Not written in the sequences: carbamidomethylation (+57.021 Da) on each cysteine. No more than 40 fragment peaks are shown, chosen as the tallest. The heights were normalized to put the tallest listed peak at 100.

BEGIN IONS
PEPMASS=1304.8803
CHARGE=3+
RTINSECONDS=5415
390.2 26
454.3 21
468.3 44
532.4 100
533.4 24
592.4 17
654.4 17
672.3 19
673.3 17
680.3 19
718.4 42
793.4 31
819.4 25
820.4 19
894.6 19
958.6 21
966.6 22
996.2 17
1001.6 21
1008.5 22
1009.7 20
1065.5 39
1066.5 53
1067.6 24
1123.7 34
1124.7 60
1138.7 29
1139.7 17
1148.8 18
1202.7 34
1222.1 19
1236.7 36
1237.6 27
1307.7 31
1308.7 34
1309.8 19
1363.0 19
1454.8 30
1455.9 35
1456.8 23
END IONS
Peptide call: SHNDAFM(+15.99)FVCSSNDGSALQCDVFALDNTNSSDGWK
Probability: 90%
Matched intensity: 36%
Bond coverage: 14 of 34
Source protein: MIC2-associated protein M2AP (TGME49_214940, S8GDJ1)
Residues: 147-181
Protein's organism: Toxoplasma gondii
Order not shown by the fragments: S1-D4, A5-F6, C10-V22, N29-S30, S31-D32, G33-K35
Assigned peaks: y3 (390.2) | b4 (454.3) | y5 (592.4) | y12++ or b6-H2O (654.4) | b6 (672.3) | y7 (793.4) | b7 (819.4) | y8 (894.6) | b8 (966.6) | y9 (1008.5) | b9 (1065.5) | y10 (1123.7) | y11 (1236.7) | y11 isotope (1237.6) | y12 (1307.7) | y13 (1454.8)

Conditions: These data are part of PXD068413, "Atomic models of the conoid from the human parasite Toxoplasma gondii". In terms of species, the sample is from Toxoplasma gondii. The proteins underwent trypsin digestion. Instrument = Orbitrap Eclipse. Fragments were measured at unit resolution, so match them within 0.5 m/z.